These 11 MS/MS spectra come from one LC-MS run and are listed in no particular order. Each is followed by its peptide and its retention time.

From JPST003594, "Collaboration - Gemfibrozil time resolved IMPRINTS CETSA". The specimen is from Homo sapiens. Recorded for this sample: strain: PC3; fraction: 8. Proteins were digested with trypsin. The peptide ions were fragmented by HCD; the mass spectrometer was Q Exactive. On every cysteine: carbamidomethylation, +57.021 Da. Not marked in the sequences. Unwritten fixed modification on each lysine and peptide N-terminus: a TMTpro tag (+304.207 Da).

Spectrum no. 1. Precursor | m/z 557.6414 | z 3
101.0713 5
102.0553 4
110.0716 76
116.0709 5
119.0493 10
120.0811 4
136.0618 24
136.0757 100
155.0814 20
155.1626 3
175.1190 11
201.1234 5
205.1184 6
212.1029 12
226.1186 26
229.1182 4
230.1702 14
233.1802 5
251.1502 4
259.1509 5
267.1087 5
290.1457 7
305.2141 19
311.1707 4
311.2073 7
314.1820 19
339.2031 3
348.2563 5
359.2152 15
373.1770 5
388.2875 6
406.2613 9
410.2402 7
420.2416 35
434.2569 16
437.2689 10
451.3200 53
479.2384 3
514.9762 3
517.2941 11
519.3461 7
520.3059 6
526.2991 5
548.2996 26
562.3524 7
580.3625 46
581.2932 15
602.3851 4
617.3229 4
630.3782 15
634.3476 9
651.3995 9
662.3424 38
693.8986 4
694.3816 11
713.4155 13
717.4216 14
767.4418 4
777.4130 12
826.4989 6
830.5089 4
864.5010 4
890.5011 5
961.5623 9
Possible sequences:
1. EM[Oxidation]LM[Oxidation]LHEK - very high
Assigned peaks: 110.0716 is imm. H, 451.3200 is y(1)+, 580.3625 is y(2)+, 305.2141 is cleaved tag, 434.2569 is b(1)+, 359.2152 is y(3)++, 630.3782 is b(3)-CH4SO+, 581.2932 is b(2)+, 717.4216 is y(3)+, 777.4130 is b(4)-CH4SO+, 517.2941 is b(2)-CH4SO+, 694.3816 is b(3)+, 406.2613 is a(1)+, 562.3524 is y(2)-H2O+, 890.5011 is b(5)-CH4SO+, 102.0553 is imm. E, 830.5089 is y(4)+
RT: 35.7 min

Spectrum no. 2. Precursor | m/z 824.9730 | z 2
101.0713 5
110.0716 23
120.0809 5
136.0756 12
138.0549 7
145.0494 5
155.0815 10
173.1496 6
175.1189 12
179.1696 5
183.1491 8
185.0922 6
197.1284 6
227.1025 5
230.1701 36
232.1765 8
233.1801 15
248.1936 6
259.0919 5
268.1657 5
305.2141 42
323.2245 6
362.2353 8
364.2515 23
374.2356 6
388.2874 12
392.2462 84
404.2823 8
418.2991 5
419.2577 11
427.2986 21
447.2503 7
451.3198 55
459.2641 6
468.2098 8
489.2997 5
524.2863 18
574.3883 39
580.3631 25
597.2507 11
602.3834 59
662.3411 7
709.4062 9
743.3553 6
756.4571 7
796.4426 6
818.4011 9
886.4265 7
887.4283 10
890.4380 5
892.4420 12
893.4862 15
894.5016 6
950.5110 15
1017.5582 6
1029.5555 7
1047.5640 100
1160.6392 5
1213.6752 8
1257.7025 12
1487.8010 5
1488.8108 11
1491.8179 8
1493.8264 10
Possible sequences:
1. SPLPGPSEEK - very high
Assigned peaks: 1047.5640 is y(7)+, 392.2462 is b(1)+, 602.3834 is b(3)+, 451.3198 is y(1)+, 305.2141 is cleaved tag, 574.3883 is a(3)+, 580.3631 is y(2)+, 364.2515 is a(1)+, 524.2863 is y(7)++, 893.4862 is y(5)+, 950.5110 is y(6)+, 1257.7025 is y(9)+, 597.2507 is int(PGPSEE), 155.0815 is int(PG), 709.4062 is y(3)+, 468.2098 is int(PGPSE), 1029.5555 is y(7)-H2O+, 756.4571 is b(5)+, 447.2503 is y(5)++, 796.4426 is y(4)+, 185.0922 is int(PS), 1160.6392 is y(8)+, 489.2997 is b(2)+, 268.1657 is int(LPG), 259.0919 is int(EE)
RT: 42.3 min

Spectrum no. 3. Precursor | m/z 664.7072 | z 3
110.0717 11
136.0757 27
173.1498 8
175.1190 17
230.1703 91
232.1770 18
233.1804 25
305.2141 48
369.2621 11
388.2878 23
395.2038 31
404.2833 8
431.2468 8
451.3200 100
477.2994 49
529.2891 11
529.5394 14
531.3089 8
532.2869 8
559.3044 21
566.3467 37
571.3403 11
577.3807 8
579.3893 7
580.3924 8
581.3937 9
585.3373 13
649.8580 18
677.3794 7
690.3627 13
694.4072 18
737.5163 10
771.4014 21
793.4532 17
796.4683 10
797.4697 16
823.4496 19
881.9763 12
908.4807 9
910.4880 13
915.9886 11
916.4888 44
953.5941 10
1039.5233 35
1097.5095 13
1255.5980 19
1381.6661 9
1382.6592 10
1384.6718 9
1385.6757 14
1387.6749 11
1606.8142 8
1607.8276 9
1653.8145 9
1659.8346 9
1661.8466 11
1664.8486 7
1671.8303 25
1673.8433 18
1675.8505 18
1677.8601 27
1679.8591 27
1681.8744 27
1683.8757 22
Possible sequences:
1. KTDSEEQDK - very high
Assigned peaks: 451.3200 is y(1)+, 477.2994 is b(3)++, 305.2141 is cleaved tag, 566.3467 is y(2)+, 1039.5233 is y(6)+, 771.4014 is b(8)++, 823.4496 is y(4)+, 1255.5980 is y(8)+, 694.4072 is y(3)+, 649.8580 is b(6)++, 585.3373 is b(5)++, 369.2621 is b(1)++, 953.5941 is b(3)+, 737.5163 is b(1)+, 677.3794 is y(3)-NH3+
RT: 28.8 min

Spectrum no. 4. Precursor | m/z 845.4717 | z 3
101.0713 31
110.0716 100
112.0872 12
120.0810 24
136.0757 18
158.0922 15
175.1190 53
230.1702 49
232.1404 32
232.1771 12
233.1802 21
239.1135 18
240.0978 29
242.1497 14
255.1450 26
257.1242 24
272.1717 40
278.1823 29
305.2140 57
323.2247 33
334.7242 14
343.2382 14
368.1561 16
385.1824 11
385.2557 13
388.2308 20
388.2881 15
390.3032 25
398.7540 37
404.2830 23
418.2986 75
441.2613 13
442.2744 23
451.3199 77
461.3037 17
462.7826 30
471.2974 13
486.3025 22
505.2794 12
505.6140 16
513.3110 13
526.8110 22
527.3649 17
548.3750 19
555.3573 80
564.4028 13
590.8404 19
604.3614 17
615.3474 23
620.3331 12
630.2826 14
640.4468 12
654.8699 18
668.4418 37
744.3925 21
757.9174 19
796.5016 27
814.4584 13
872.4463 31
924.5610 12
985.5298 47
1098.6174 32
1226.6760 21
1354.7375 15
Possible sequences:
1. IHLQQQQQQLLQEETLPR - very high
Assigned peaks: 110.0716 is imm. H, 555.3573 is b(2)+, 418.2986 is b(1)+, 305.2140 is cleaved tag, 175.1190 is y(1)+, 985.5298 is y(8)+, 272.1717 is y(2)+, 668.4418 is b(3)+, 398.7540 is b(4)++, 1098.6174 is y(9)+, 101.0713 is imm. Q, 872.4463 is y(7)+, 462.7826 is b(5)++, 278.1823 is b(2)++, 796.5016 is b(4)+, 255.1450 is y(2)-NH3+, 390.3032 is a(1)+, 257.1242 is int(QQ), 615.3474 is y(5)+, 526.8110 is b(6)++, 486.3025 is y(4)+, 744.3925 is y(6)+, 1226.6760 is y(10)+, 590.8404 is b(7)++, 654.8699 is b(8)++, 527.3649 is a(2)+, 1354.7375 is y(11)+, 158.0922 is y(1)-NH3+, 242.1497 is int(LQ), 334.7242 is b(3)++, 385.2557 is y(3)+, 924.5610 is b(5)+, 112.0872 is imm. R-NH3, 640.4468 is a(3)+, 385.1824 is int(QQQ)
RT: 48.0 min

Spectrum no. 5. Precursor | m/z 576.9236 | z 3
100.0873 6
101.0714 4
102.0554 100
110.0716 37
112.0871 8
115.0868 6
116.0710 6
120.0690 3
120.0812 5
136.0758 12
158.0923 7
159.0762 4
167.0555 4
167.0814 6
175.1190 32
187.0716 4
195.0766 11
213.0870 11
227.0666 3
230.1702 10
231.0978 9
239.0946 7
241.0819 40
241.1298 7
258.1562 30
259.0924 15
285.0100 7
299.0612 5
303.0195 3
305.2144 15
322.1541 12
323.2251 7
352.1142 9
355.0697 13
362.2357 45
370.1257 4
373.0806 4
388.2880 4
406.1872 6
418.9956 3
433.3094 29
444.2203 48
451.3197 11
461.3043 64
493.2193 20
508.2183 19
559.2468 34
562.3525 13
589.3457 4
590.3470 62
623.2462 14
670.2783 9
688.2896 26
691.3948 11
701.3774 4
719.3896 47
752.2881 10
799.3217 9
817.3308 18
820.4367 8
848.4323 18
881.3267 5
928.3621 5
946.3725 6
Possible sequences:
1. GVEEEEEDGEM[Oxidation]R - very high
Assigned peaks: 102.0554 is imm. E, 461.3043 is b(2)+, 590.3470 is b(3)+, 444.2203 is y(4)-CH4SO+, 719.3896 is b(4)+, 362.2357 is b(1)+, 559.2468 is y(5)-CH4SO+, 175.1190 is y(1)+, 258.1562 is y(2)-CH4SO+, 433.3094 is a(2)+, 688.2896 is y(6)-CH4SO+, 508.2183 is y(4)+, 848.4323 is b(5)+, 817.3308 is y(7)-CH4SO+, 305.2144 is cleaved tag, 623.2462 is y(5)+, 562.3525 is a(3)+, 322.1541 is y(2)+, 691.3948 is a(4)+, 752.2881 is y(6)+, 820.4367 is a(5)+, 112.0871 is imm. R-NH3, 158.0923 is y(1)-NH3+, 946.3725 is y(8)-CH4SO+, 881.3267 is y(7)+, 701.3774 is b(4)-H2O+
RT: 28.9 min

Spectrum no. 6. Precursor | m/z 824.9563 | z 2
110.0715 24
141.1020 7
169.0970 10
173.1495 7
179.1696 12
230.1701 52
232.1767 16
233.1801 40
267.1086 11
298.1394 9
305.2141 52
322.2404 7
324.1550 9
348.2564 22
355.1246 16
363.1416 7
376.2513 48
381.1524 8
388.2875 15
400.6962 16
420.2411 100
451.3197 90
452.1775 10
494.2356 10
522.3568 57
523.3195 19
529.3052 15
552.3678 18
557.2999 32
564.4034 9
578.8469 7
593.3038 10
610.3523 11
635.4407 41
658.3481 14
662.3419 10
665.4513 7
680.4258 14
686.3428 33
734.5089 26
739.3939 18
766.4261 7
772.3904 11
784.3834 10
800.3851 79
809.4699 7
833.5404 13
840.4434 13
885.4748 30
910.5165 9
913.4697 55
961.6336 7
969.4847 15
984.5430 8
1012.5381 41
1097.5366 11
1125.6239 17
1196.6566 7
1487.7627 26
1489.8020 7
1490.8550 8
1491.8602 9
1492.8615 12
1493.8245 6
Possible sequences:
1. AFSETEQTK - very high
Assigned peaks: 451.3197 is y(1)+, 305.2141 is cleaved tag, 376.2513 is b(1)+, 348.2564 is a(1)+, 523.3195 is b(2)+, 552.3678 is y(2)+, 739.3939 is b(4)+, 969.4847 is b(6)+, 680.4258 is y(3)+, 840.4434 is b(5)+, 610.3523 is b(3)+, 1097.5366 is b(7)+, 910.5165 is y(5)+, 809.4699 is y(4)+
Further peaks fit a co-eluting peptide: DHENIVIAK (2+, m/z 823.99): 522.3568 is y(2)+, 557.2999 is b(2)+, 635.4407 is y(3)+, 686.3428 is b(3)+, 734.5089 is y(4)+, 800.3851 is b(4)+, 913.4697 is b(5)+, 961.6336 is y(6)+, 1012.5381 is b(6)+, 1125.6239 is b(7)+, 1196.6566 is b(8)+
RT: 38.7 min

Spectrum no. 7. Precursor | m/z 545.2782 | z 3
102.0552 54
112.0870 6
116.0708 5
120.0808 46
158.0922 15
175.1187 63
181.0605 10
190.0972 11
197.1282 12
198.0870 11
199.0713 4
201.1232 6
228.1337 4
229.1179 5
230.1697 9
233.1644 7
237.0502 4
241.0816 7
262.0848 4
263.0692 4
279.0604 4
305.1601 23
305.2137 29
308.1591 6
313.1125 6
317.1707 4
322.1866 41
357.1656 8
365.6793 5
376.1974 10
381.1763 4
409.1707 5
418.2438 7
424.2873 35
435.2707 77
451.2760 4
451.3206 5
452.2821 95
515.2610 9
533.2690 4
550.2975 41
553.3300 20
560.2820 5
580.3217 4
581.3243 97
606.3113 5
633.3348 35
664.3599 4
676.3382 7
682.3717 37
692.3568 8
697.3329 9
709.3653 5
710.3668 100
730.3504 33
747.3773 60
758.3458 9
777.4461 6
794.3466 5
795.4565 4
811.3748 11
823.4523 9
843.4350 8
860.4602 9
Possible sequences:
1. FEELNM[Oxidation]DLFR - very high
Assigned peaks: 710.3668 is b(3)+, 581.3243 is b(2)+, 452.2821 is b(1)+, 435.2707 is y(3)+, 175.1187 is y(1)+, 747.3773 is y(6)-CH4SO+, 102.0552 is imm. E, 120.0808 is imm. F, 322.1866 is y(2)+, 550.2975 is y(4)+, 682.3717 is a(3)+, 424.2873 is a(1)+, 633.3348 is y(5)-CH4SO+, 305.2137 is cleaved tag, 305.1601 is y(2)-NH3+, 553.3300 is a(2)+, 158.0922 is y(1)-NH3+, 811.3748 is y(6)+, 860.4602 is y(7)-CH4SO+, 823.4523 is b(4)+, 697.3329 is y(5)+, 692.3568 is b(3)-H2O+, 418.2438 is y(3)-NH3+, 112.0870 is imm. R-NH3, 201.1232 is int(DL-CO), 229.1179 is int(DL), 794.3466 is y(6)-NH3+, 228.1337 is int(LN), 533.2690 is y(4)-NH3+, 795.4565 is a(4)+, 262.0848 is int(NM[Oxidation]), 263.0692 is int(M[Oxidation]D)
RT: 62.3 min

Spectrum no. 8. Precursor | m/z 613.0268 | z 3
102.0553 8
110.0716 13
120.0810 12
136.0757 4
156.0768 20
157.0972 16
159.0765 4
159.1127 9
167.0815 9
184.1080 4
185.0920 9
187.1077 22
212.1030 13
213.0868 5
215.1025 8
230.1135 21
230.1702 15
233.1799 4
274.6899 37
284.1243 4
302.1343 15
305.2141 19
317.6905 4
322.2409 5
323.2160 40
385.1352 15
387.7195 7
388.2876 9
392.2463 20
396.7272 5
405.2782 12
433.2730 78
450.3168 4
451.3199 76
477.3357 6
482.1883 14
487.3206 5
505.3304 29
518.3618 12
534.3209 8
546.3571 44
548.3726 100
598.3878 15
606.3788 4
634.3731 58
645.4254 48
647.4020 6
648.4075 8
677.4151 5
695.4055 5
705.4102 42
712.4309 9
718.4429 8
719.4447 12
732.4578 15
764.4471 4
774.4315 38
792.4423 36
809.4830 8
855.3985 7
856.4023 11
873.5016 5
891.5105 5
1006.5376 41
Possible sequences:
1. SIEASVDVSPPK - high
Assigned peaks: 548.3726 is y(2)+, 451.3199 is y(1)+, 634.3731 is b(3)+, 645.4254 is y(3)+, 705.4102 is b(4)+, 1006.5376 is b(7)+, 323.2160 is y(3)++, 774.4315 is b(5)-H2O+, 274.6899 is y(2)++, 792.4423 is b(5)+, 505.3304 is b(2)+, 187.1077 is int(SV), 392.2463 is b(1)+, 305.2141 is cleaved tag, 157.0972 is int(SP-CO), 302.1343 is int(SVD), 732.4578 is y(4)+, 185.0920 is int(SP), 167.0815 is int(SP-H2O), 159.1127 is int(SV-CO), 215.1025 is int(VD), 102.0553 is imm. E, 477.3357 is a(2)+, 677.4151 is a(4)+, 873.5016 is b(6)-H2O+, 487.3206 is b(2)-H2O+, 891.5105 is b(6)+, 606.3788 is a(3)+, 284.1243 is int(SVD-H2O), 764.4471 is a(5)+, 159.0765 is int(AS)
RT: 48.7 min

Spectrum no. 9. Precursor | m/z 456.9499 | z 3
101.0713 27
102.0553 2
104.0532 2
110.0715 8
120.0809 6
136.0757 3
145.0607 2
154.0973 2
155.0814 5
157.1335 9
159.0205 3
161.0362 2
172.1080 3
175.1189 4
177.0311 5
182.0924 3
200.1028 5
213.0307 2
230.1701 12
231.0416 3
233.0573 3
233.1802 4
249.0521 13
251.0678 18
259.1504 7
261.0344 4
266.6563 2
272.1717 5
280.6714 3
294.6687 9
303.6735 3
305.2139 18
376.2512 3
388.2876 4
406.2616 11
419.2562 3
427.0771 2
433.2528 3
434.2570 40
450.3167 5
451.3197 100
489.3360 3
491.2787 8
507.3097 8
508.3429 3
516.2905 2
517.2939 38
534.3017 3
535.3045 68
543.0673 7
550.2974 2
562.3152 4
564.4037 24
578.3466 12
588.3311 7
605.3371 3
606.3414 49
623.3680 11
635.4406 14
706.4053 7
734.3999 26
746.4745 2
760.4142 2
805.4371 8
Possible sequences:
1. ETAQALK - high
2. ETAQAIK - very low
Assigned peaks (top candidate): 451.3197 is y(1)+, 535.3045 is b(2)+, 606.3414 is b(3)+, 434.2570 is b(1)+, 517.2939 is b(2)-H2O+, 101.0713 is imm. Q, 734.3999 is b(4)+, 564.4037 is y(2)+, 305.2139 is cleaved tag, 635.4406 is y(3)+, 578.3466 is a(3)+, 406.2616 is a(1)+, 805.4371 is b(5)+, 507.3097 is a(2)+, 588.3311 is b(3)-H2O+, 706.4053 is a(4)+, 200.1028 is int(AQ), 172.1080 is int(AQ-CO), 102.0553 is imm. E, 746.4745 is y(4)-NH3+
RT: 35.3 min

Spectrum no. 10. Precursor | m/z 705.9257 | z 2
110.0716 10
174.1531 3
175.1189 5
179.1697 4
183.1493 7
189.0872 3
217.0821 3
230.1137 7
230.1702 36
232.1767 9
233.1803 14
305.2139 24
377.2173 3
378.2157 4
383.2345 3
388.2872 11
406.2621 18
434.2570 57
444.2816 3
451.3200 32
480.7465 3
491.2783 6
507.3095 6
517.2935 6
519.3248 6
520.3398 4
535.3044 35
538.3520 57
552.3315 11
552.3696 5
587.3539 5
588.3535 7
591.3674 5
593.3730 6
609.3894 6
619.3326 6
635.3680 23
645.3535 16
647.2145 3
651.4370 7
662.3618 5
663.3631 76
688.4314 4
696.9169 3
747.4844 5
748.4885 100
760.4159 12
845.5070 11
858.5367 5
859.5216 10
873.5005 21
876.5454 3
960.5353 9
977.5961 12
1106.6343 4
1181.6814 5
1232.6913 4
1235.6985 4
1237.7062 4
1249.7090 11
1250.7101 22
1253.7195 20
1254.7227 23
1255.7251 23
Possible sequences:
1. ETQPISK - very high
Assigned peaks: 748.4885 is y(4)+, 663.3631 is b(3)+, 538.3520 is y(2)+, 434.2570 is b(1)+, 535.3044 is b(2)+, 451.3200 is y(1)+, 305.2139 is cleaved tag, 635.3680 is a(3)+, 873.5005 is b(5)+, 406.2621 is a(1)+, 645.3535 is b(3)-H2O+, 760.4159 is b(4)+, 977.5961 is y(6)+, 845.5070 is a(5)+, 859.5216 is y(5)-NH3+, 960.5353 is b(6)+, 651.4370 is y(3)+, 230.1137 is int(TQ), 517.2935 is b(2)-H2O+, 507.3095 is a(2)+, 858.5367 is y(5)-H2O+, 520.3398 is y(2)-H2O+, 876.5454 is y(5)+, 696.9169 is precursor-H2O++
RT: 35.6 min

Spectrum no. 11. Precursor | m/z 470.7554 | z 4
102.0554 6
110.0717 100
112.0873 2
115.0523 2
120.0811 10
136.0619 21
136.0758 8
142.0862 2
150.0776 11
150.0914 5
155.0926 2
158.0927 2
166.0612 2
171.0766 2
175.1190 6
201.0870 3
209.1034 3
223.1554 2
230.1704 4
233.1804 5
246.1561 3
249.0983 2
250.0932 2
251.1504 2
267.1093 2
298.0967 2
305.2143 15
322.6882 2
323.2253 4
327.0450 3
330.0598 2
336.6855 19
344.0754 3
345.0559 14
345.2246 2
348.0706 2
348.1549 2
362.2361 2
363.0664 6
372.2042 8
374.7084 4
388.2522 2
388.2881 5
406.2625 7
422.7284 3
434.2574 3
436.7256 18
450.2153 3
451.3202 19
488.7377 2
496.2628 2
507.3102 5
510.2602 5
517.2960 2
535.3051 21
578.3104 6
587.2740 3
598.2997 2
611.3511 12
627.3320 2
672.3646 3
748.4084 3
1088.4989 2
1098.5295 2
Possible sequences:
1. TEHAEFLHCK - very high
Assigned peaks: 110.0717 is imm. H, 535.3051 is b(2)+, 451.3202 is y(1)+, 336.6855 is b(3)++, 436.7256 is b(5)++, 305.2143 is cleaved tag, 611.3511 is y(2)+, 120.0811 is imm. F, 372.2042 is b(4)++, 406.2625 is b(1)+, 102.0554 is imm. E, 510.2602 is b(6)++, 507.3102 is a(2)+, 374.7084 is y(3)++, 201.0870 is int(AE), 748.4084 is y(3)+, 672.3646 is b(3)+, 209.1034 is int(HA), 348.1549 is int(AEF), 251.1504 is int(LH), 298.0967 is int(HC), 249.0983 is int(EH-H2O), 267.1093 is int(EH), 517.2960 is b(2)-H2O+, 223.1554 is int(LH-CO)
RT: 32.8 min